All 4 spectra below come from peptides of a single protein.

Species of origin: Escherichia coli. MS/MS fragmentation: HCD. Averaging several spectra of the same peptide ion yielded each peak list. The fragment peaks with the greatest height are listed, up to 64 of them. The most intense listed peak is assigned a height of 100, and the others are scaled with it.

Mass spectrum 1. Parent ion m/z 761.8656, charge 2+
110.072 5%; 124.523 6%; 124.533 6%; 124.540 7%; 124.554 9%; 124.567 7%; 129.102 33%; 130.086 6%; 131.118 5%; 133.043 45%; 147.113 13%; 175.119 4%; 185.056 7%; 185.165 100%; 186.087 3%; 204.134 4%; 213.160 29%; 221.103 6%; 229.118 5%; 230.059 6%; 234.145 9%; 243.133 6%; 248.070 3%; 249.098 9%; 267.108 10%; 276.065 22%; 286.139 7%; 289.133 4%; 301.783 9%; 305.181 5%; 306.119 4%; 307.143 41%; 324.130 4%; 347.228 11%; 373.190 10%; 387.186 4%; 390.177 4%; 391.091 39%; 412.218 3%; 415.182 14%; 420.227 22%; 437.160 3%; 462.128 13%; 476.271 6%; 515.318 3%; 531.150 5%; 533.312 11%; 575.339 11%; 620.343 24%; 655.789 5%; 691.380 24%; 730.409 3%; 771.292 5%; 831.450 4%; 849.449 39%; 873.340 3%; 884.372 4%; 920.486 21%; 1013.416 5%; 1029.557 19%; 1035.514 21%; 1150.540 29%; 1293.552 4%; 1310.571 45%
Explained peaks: 147.113 (y1 +K), 307.143 (y2 +C(+57.02)), 420.227 (y3 +L), 533.312 (y4 +L), 620.343 (y5 +S), 691.380 (y6 +A), 849.449 (y8 +SA), 920.486 (y9 +A), 1035.514 (y10 +D), 1150.540 (y11 +D), 1310.571 (y12 +C(+57.02)), 655.789 (y12++), 213.160 (b2 +VI), 373.190 (b3 +C(+57.02)), 129.102 (y1-H2O), 130.086 (y1-NH3), 289.133 (y2-H2O), 1293.552 (y12-NH3), 185.165 (a2), 248.070 (internal C(+57.02)D-CO), 276.065 (internal C(+57.02)D), 391.091 (internal C(+57.02)DD), 462.128 (internal C(+57.02)DDA), 133.043 (immonium C(cam))
Top candidate: VIC(+57.02)DDASAASLLC(+57.02)K
Reliability: almost certain, 99%

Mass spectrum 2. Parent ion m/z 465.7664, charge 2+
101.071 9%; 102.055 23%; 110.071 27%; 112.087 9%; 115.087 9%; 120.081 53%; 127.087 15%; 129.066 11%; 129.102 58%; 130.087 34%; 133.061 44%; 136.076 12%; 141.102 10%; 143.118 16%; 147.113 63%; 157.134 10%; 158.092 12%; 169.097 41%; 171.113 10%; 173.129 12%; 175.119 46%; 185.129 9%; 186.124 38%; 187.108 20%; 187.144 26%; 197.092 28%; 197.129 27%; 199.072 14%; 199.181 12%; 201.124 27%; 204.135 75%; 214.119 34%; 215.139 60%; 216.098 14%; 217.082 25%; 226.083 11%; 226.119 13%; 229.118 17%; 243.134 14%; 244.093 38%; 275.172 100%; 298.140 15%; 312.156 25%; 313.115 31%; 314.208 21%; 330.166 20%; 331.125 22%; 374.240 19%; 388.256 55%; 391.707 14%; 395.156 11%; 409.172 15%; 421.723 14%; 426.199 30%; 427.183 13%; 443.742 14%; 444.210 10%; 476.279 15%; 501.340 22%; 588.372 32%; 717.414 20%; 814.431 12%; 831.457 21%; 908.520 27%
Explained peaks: 147.113 (y1 +K), 204.135 (y2 +G), 275.172 (y3 +A), 388.256 (y4 +L), 501.340 (y5 +L), 588.372 (y6 +S), 717.414 (y7 +E), 831.457 (y8 +N), 214.119 (b2 +VN), 129.102 (y1-H2O), 130.087 (y1-NH3), 187.108 (y2-NH3), 814.431 (y8-NH3), 197.092 (b2-NH3), 186.124 (a2), 312.156 (internal ESL-H2O), 313.115 (internal NES-H2O), 314.208 (internal SLL), 330.166 (internal ESL), 331.125 (internal NES), 444.210 (internal NESL), 102.055 (immonium E)
Top candidate: VNESLLAGK
Reliability: almost certain, 99%

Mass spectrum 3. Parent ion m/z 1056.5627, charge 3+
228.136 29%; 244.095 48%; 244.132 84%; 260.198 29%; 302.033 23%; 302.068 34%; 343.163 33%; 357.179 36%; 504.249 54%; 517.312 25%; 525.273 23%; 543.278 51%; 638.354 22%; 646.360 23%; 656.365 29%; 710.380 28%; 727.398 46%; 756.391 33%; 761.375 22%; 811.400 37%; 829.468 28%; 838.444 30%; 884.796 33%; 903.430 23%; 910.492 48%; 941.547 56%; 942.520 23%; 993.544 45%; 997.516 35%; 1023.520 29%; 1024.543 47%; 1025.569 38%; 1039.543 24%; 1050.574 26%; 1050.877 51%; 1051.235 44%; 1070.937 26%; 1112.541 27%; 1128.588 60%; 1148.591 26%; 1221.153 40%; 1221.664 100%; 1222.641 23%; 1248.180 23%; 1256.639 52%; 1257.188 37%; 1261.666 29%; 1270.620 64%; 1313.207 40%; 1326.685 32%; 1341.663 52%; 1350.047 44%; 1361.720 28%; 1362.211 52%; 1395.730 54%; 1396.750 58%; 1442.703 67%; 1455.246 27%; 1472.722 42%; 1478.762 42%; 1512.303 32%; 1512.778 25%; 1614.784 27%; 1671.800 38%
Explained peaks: 260.198 (y2 +LK), 517.312 (y4 +AW), 646.360 (y5 +E), 761.375 (y6 +D), 997.516 (y8 +HV), 1112.541 (y9 +D), 1270.620 (y11 +GT), 1341.663 (y12 +A), 1442.703 (y13 +T), 1614.784 (y15 +TA), 1671.800 (y16 +G), 1023.520 (y19++ +KFV), 1128.588 (y21++ +PI), 1221.153 (y23++ +GK), 1313.207 (y25++ +LA), 942.520 (y27+++ +SL), 343.163 (b3 +VNE), 543.278 (b5 +SL), 656.365 (b6 +L), 727.398 (b7 +A), 1261.666 (b25++), 1361.720 (b27++ +EA), 525.273 (b5-H2O), 638.354 (b6-H2O), 710.380 (b7-NH3), 1050.574 (precursor-H2O+++), 1050.877 (precursor-NH3+++), 244.095 (internal NE), 244.132 (internal ATA), 1221.664 (y23++ isotope), 1362.211 (b27++ isotope)
Top candidate: VNESLLAGKPIKFVGTATAGTDHVDEAWLK
Reliability: almost certain, 99%

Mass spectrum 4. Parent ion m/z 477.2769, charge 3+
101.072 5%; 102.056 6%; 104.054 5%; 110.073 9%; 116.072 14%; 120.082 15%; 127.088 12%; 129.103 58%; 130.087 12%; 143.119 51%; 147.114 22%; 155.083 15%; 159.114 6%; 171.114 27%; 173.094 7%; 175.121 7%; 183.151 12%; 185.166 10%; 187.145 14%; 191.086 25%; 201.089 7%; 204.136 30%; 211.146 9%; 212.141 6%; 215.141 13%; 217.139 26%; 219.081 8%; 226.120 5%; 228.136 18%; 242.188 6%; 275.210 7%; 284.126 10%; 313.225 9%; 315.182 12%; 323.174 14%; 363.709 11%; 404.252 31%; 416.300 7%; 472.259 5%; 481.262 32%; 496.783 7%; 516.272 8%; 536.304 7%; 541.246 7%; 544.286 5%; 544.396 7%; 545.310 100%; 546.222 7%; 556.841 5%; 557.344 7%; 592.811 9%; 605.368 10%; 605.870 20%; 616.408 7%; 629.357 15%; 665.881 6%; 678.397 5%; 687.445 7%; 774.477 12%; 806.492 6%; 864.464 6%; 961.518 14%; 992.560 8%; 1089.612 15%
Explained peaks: 147.114 (y1 +K), 416.300 (y3 +LR), 544.396 (y4 +K), 806.492 (y6 +FD), 992.560 (y8 +GE), 496.783 (y8++), 1089.612 (y9 +P), 545.310 (y9++), 665.881 (y12++ +AGI), 171.114 (b2 +VA), 228.136 (b3 +G), 129.103 (y1-H2O), 130.087 (y1-NH3), 536.304 (y9-H2O++), 143.119 (a2), 284.126 (internal PGE), 546.222 (internal PGEFD), 102.056 (immonium E), 120.082 (immonium F)
Top candidate: VAGIPGEFDKLRK
Reliability: almost certain, 99%

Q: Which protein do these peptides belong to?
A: Erythronate-4-phosphate dehydrogenase (pdxB, P05459).

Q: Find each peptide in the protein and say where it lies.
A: VNESLLAGK (49-57), VNESLLAGKPIKFVGTATAGTDHVDEAWLK (49-78), VAGIPGEFDKLRK (329-341), VICDDASAASLLCK (354-367).

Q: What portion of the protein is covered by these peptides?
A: 57 of 378 residues, which is 15%.